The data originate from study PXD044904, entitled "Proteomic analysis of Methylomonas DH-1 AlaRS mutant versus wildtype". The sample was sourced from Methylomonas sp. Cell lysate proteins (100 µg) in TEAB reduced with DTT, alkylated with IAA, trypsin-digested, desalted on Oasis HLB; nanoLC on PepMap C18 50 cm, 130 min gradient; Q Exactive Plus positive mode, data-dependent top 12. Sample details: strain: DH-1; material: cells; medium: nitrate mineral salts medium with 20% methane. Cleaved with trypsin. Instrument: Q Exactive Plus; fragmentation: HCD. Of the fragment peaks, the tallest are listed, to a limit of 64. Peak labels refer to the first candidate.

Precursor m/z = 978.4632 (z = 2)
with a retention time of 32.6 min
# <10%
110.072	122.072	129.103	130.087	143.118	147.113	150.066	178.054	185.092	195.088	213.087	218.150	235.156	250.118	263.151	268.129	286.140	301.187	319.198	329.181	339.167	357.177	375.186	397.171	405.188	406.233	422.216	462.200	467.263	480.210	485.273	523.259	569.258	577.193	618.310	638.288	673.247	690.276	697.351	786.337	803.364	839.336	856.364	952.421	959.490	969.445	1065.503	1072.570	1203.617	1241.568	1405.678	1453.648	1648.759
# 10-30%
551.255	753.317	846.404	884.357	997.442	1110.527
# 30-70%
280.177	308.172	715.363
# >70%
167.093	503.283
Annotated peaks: [(147.113, "y1"), (218.150, "y2"), (319.198, "y3"), (406.233, "y4"), (503.283, "y5"), (618.310, "y6"), (715.363, "y7"), (846.404, "y8"), (959.490, "y9"), (1072.570, "y10"), (1203.617, "y11"), (1405.678, "y13"), (1648.759, "y15"), (195.088, "b1"), (308.172, "b2"), (422.216, "b3"), (551.255, "b4"), (638.288, "b5"), (753.317, "b6"), (884.357, "b7"), (997.442, "b8"), (1110.527, "b9"), (1241.568, "b10"), (1453.648, "b12"), (129.103, "y1-H2O"), (130.087, "y1-NH3"), (301.187, "y3-H2O"), (485.273, "y5-H2O"), (697.351, "y7-H2O"), (405.188, "b3-NH3"), (167.093, "a1"), (280.177, "a2"), (523.259, "a4"), (856.364, "a7"), (969.445, "a8"), (185.092, "internal-PS"), (213.087, "internal-PD"), (268.129, "internal-PST-H2O"), (286.140, "internal-PST"), (339.167, "internal-INE-H2O"), (357.177, "internal-INE"), (397.171, "internal-PDPS"), (569.258, "internal-PDPSTA"), (110.072, "imm(H)")]
Match: [Carbamidomethyl]-HINESDMILMPDPSTAK (confidence 55%); or H[Carbamidomethyl]INESDMILMPDPSTAK (confidence 35%)
Source protein: Glutamine synthetase (glnA, A0A291ILR8) | Neutral mass: 1954.912 Da